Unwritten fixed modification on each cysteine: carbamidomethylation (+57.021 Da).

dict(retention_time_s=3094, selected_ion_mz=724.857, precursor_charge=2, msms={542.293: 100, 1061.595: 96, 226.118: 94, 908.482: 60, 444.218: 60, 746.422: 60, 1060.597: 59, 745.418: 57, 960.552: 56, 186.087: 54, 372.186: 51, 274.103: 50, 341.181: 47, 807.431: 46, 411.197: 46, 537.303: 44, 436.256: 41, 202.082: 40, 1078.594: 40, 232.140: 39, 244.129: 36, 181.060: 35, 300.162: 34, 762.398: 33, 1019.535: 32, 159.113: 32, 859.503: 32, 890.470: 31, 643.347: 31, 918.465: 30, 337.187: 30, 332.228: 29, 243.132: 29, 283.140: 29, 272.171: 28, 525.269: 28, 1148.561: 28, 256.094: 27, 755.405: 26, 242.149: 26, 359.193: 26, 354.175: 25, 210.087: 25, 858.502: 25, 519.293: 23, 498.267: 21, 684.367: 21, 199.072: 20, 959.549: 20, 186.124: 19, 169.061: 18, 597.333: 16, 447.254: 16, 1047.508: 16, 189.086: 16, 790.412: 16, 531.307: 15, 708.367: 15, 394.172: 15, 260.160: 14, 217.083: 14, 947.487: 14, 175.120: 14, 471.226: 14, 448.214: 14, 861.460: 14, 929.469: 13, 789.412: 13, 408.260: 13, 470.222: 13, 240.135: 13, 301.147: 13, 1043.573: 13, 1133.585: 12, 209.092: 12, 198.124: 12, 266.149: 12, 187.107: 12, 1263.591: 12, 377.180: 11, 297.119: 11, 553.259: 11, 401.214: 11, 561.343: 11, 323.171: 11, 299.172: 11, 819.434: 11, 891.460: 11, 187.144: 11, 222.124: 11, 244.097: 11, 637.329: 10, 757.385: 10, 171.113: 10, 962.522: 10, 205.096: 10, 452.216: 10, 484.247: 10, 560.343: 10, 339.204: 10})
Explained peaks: 175.120: y1 +R; 272.171: y2 +P; 401.214: y3 +E; 498.267: y4 +P; 597.333: y5 +V; 684.367: y6 +S; 755.405: y7 +A; 918.465: y8 +Y; 1047.508: y9 +E; 1148.561: y10 +T; 187.107: b2 +SV; 301.147: b3 +N; 283.140: b3-H2O; 159.113: a2
Candidates: {"SVNTEYASVPEPR": "probable, 90%"}
PTMs: none; Theoretical neutral mass: 1447.6943 Da; Cleavages seen: 11 of 12; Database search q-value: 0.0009; From protein: Short-chain alcohol dehydrogenases SDR (Rmet_1035, Q1LPK5); Protein's organism: Cupriavidus metallidurans; Measured neutral mass: 1447.699 Da; Residues whose order the peaks leave open: S1-V2
Probable second peptide in the scan: DKQPPAAVTPQGQL (2+), giving 244.129: b2; 260.160: y2; 372.186: b3; 542.293: y5; 637.329: b6; 708.367: b7; 807.431: b8; 908.482: b9; 1078.594: y11

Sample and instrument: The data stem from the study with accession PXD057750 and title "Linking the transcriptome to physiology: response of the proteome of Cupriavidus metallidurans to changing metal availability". Sample from Cupriavidus metallidurans CH34. Sample conditions: medium: Tris-buffered mineral salt medium with sodium gluconate. Proteolysis was carried out with trypsin. The mass spectrometer used was Orbitrap Exploris 480, with HCD as the fragmentation method.